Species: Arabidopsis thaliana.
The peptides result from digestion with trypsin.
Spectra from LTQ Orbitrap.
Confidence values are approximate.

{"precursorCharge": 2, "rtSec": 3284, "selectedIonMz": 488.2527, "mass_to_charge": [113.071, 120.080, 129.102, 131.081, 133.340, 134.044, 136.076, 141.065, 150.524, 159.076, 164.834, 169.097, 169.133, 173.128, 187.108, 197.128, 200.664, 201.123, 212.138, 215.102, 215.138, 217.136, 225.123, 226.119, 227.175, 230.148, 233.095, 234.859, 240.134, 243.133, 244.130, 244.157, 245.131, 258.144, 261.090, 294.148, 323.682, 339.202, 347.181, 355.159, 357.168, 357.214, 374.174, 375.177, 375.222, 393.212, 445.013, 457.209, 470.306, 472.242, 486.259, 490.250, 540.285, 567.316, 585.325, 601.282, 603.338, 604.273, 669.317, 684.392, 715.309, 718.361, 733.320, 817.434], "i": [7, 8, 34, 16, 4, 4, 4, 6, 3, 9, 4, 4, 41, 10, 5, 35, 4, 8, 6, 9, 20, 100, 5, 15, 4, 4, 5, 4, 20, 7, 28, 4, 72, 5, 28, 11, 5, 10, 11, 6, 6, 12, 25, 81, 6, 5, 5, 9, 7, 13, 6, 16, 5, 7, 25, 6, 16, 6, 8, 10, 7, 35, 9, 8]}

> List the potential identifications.
KEDLDLDK
Conf.: probable, 95%

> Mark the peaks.
718.361: y6, 129.102: y1-H2O, 244.130: y2-H2O, 585.325: y5-H2O, 240.134: b2-H2O, 603.338: y5, 490.250: y4, 472.242: y4-H2O, 357.214: y3-H2O, 375.222: y3, 601.282: b5, 355.159: b3-H2O, 486.259: b4, 258.144: b2, 230.148: a2

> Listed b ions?
b2, b4 and b5.

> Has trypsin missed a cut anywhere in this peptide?
The enzyme failed to cut after K1, giving a count of 1.

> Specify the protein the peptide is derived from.
Ycf1 (ycf1, A0A088PZK8), residues 315 to 322.

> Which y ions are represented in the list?
y3, y4, y5 and y6.